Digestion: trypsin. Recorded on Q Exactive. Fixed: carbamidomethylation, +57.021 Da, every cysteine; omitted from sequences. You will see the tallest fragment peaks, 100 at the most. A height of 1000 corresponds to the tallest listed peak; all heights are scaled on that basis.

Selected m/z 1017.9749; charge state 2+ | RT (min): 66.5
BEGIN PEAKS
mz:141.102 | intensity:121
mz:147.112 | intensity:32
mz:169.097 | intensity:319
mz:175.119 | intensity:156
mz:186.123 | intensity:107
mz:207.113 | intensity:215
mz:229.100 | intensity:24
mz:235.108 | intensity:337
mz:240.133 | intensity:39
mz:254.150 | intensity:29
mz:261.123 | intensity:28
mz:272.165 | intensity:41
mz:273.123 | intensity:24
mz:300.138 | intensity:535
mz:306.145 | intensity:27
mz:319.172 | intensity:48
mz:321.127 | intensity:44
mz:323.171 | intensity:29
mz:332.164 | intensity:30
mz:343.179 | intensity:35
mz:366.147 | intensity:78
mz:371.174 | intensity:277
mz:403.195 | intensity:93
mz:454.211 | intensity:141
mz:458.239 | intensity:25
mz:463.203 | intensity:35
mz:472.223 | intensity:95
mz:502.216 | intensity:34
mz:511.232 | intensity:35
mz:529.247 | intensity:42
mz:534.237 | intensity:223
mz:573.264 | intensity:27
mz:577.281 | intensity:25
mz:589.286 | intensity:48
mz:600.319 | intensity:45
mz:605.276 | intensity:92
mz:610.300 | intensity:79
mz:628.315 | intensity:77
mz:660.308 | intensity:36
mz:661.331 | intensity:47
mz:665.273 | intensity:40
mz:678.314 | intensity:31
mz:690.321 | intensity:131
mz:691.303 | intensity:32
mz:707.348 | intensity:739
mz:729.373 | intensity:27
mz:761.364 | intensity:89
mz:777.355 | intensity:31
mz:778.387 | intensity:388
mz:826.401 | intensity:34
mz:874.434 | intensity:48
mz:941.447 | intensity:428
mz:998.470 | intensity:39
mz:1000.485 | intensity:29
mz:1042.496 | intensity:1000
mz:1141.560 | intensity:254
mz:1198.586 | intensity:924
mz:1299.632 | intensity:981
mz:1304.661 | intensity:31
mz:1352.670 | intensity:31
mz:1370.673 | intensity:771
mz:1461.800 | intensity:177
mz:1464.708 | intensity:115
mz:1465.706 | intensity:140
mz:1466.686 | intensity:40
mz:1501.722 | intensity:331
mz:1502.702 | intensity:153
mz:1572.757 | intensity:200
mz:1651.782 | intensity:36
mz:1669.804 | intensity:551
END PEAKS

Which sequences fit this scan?
YAMPAMATGVTYAPAGYGSR [0.99]

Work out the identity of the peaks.
* 141.102 = internal PA-CO
* 169.097 = internal PA
* 175.119 = y1
* 207.113 = a2
* 229.100 = internal MP
* 235.108 = b2
* 240.133 = internal APA
* 300.138 = internal AMP
* 319.172 = y3
* 332.164 = internal YAP
* 366.147 = b3
* 371.174 = internal AMPA
* 403.195 = internal YAPA
* 463.203 = b4
* 472.223 = internal PAMAT
* 529.247 = internal PAMATG
* 534.237 = b5
* 610.300 = y6
* 665.273 = b6
* 690.321 = y7-NH3
* 707.348 = y7
* 761.364 = y8-NH3
* 778.387 = y8
* 826.401 = y17-H2O^2
* 941.447 = y9
* 1042.496 = y10
* 1141.560 = y11
* 1198.586 = y12
* 1299.632 = y13
* 1352.670 = y14-H2O
* 1370.673 = y14
* 1501.722 = y15
* 1572.757 = y16
* 1651.782 = y17-H2O
* 1669.804 = y17

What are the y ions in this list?
y1, y3, y6, y7, y8, y9, y10, y11, y12, y13, y14, y15, y16 and y17.

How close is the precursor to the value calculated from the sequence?
The calculated m/z comes out at 1017.9742, for an error of +0.7 ppm.

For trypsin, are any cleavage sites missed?
No missed cleavages.